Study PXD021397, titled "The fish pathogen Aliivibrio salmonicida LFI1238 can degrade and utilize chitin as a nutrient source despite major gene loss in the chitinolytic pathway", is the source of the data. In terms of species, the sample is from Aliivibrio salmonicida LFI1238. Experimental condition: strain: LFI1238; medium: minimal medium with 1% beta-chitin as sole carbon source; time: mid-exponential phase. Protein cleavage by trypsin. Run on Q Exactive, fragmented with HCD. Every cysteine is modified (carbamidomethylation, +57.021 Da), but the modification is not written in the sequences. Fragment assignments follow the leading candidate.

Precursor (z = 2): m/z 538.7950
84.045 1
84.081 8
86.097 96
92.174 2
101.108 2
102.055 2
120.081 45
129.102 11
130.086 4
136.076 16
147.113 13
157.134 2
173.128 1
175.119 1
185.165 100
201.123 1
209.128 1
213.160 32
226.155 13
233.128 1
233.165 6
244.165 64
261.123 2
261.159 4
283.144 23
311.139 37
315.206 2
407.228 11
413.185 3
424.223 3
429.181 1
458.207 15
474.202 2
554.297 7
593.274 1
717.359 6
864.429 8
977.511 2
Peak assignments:
  185.165 a2
  86.097 imm L/I
  244.165 y2
  120.081 imm F
  311.139 FY internal
  213.160 b2
  283.144 FY-CO internal
  136.076 imm Y
  458.207 FYF internal
  147.113 y1
  226.155 y2-H2O
  407.228 y3
  129.102 y1-H2O
  864.429 y6
  84.081 imm K-NH3
  554.297 y4
  717.359 y5
  233.165 LF-CO internal
  130.086 y1-NH3
  261.159 LF internal
  424.223 LFY internal
  101.108 imm K
  474.202 YFY internal
  977.511 y7
  261.123 YP internal
  233.128 YP-CO internal
First choice: VLFYFYPK (99%)
Matched intensity: 97%; Bond coverage: 7 of 7; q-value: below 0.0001; From protein: thioredoxin-dependent peroxiredoxin (bcp, B6EJT4); Protein's organism: Aliivibrio salmonicida; Residues whose order the peaks leave open: none